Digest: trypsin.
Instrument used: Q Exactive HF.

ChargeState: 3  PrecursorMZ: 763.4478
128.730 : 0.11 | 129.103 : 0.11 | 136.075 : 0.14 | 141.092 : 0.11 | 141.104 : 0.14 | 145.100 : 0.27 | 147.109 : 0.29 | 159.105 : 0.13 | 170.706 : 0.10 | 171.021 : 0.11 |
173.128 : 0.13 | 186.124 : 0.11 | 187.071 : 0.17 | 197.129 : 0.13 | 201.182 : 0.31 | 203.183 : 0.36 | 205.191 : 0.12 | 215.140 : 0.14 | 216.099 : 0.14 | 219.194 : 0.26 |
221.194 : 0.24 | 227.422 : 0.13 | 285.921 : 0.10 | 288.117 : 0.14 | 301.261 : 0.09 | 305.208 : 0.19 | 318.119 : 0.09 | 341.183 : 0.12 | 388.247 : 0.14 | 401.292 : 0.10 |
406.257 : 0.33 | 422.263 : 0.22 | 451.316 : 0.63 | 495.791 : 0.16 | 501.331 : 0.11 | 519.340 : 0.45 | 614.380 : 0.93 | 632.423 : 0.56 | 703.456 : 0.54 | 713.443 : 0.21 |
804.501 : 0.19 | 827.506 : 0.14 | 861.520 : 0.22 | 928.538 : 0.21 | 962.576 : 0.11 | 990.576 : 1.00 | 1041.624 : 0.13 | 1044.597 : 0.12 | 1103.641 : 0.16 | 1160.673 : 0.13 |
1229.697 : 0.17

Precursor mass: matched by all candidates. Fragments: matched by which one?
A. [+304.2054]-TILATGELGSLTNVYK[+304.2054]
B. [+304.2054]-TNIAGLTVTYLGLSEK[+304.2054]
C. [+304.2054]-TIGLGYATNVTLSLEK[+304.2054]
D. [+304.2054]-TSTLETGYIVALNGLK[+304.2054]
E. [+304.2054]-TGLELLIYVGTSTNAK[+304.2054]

A; [+304.2054]-TILATGELGSLTNVYK[+304.2054]. b and y ions that find a matching peak: 15 for A, 2 for B, 3 for C, 2 for D and 2 for E.

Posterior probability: 99%
Peaks accounted for: 451.316 y1+ +K[+304.2054] | 614.380 y2+ +Y | 713.443 y3+ +V | 827.506 y4+ +N | 928.538 y5+ +T | 1041.624 y6+ +L | 406.257 b1+ +[+304.2054]-T | 519.340 b2+ +I | 632.423 b3+ +L | 703.456 b4+ +A | 804.501 b5+ +T | 861.520 b6+ +G | 990.576 b7+ +E | 1103.641 b8+ +L | 1160.673 b9+ +G | 501.331 b2-H2O+ | 1229.697 b10-H2O+ | 962.576 a7+ | 187.071 internal GE | 288.117 internal TGE | 136.075 immonium Y | 305.208 cleaved tag